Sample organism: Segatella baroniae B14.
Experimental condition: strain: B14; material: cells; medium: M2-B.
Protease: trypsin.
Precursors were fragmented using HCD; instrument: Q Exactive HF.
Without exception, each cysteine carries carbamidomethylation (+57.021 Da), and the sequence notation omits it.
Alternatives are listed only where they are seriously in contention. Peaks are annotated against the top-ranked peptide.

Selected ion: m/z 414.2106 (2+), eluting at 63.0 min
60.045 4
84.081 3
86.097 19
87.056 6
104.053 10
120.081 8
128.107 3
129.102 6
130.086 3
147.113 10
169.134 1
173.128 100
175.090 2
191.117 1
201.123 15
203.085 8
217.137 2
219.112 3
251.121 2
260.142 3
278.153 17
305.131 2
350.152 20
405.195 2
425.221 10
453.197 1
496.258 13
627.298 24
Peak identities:
* 60.045 = a1
* 84.081 = imm. K-NH3
* 86.097 = imm. L/I
* 104.053 = imm. M
* 120.081 = imm. F
* 129.102 = y1-H2O
* 130.086 = y1-NH3
* 147.113 = y1
* 173.128 = a2
* 175.090 = MA-CO internal
* 191.117 = AF-CO internal
* 201.123 = b2
* 203.085 = MA internal
* 219.112 = AF internal
* 260.142 = y2-H2O
* 278.153 = y2
* 350.152 = MAF internal
* 425.221 = y3
* 496.258 = y4
* 627.298 = y5
Candidates:
1. SLMAFMK: secure
Mass error: -1.8 ppm; Share of listed intensity explained: 94%; Cleavages seen: 5 of 6; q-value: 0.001; Source protein: Putative lipoprotein (PBR_0668, D8DZR1); Taxon: Segatella baroniae; Measured neutral mass: 826.407 Da; Specificity: one end was not made by the enzyme; Order taken from the database: S1-L2